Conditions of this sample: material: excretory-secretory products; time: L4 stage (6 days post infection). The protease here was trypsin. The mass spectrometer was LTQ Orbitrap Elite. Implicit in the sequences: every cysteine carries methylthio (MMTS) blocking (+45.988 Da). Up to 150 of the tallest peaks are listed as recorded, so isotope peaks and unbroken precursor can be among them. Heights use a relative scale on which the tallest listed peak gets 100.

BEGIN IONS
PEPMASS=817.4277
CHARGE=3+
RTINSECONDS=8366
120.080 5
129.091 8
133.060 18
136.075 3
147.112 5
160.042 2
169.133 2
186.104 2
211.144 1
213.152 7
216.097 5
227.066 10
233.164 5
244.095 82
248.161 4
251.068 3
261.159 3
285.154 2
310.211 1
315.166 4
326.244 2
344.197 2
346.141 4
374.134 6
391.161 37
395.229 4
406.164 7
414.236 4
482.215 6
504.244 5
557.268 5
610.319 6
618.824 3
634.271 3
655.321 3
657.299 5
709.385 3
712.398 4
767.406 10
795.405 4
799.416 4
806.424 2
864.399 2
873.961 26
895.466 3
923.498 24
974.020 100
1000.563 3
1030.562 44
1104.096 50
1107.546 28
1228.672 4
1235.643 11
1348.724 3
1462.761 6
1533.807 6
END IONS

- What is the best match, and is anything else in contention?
  DQFITVNVANIKPDWVSQFTK
Chance of being right: 0.99
Not ruled out: nothing close

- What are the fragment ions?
  * 120.080 = immonium F
* 147.112 = y1
* 216.097 = a2
* 227.066 = b2-NH3
* 233.164 = internal-FI-CO
* 244.095 = b2
* 248.161 = y2
* 261.159 = internal-FI
* 285.154 = internal-NVA
* 315.166 = internal-TVN
* 374.134 = b3-NH3
* 391.161 = b3
* 395.229 = y3
* 414.236 = internal-TVNV
* 504.244 = b4
* 610.319 = y5
* 709.385 = y6
* 767.406 = y13²⁺
* 873.961 = y15²⁺
* 895.466 = y7
* 923.498 = y16²⁺
* 974.020 = y17²⁺
* 1030.562 = y18²⁺
* 1104.096 = y19²⁺
* 1107.546 = y9
* 1235.643 = y10
* 1348.724 = y11
* 1462.761 = y12
* 1533.807 = y13